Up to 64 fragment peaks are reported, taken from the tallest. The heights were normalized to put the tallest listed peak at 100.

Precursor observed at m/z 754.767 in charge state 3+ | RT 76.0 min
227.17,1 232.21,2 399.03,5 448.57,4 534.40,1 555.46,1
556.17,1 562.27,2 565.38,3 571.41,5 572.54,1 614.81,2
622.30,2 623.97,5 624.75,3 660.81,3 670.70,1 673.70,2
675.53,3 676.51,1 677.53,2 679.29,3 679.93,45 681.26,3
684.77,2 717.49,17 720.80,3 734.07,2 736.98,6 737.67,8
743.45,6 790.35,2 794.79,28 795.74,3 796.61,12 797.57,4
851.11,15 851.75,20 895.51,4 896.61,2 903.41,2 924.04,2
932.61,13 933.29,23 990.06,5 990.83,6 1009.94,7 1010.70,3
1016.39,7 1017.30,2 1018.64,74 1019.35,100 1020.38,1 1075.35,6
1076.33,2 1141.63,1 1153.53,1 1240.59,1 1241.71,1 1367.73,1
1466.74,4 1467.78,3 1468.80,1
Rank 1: LLGDYLDIIHTIVPKPIEGR (0.99)
Modified residues: none; Elemental formula: C105H172N26O29; Calculated mass: 2261.2784 Da; Intensity explained: 43%; Cleavages seen: 14 of 19; Precursor neutral mass: 2261.279 Da
Labelled peaks:
| m/z | ion |
|---|---|
| 232.21 | y2 |
| 562.27 | b5 |
| 571.41 | y5 |
| 572.54 | y5 M+1 |
| 622.30 | y16^3+ |
| 623.97 | y11^2+ |
| 681.26 | y6-H2O |
| 717.49 | y19^3+ |
| 736.98 | y13^2+ |
| 794.79 | y14^2+ |
| 796.61 | y7 |
| 797.57 | y7 M+1 |
| 851.11 | y15^2+ |
| 895.51 | y8 |
| 896.61 | y8 M+1 |
| 903.41 | b8 |
| 932.61 | y16^2+ |
| 990.06 | y17^2+ |
| 1018.64 | y18^2+ |
| 1075.35 | y19^2+ |
| 1153.53 | b10 |
| 1367.73 | b12 |
| 1466.74 | b13 |
| 1467.78 | b13 M+1 |

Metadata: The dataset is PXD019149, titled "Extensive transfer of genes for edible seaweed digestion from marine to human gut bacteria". Species: Bacteroides thetaiotaomicron. Digestion protease: trypsin. Mass spectrometer LTQ Orbitrap Classic, fragmentation CID. Fragment tolerance: 0.5 m/z.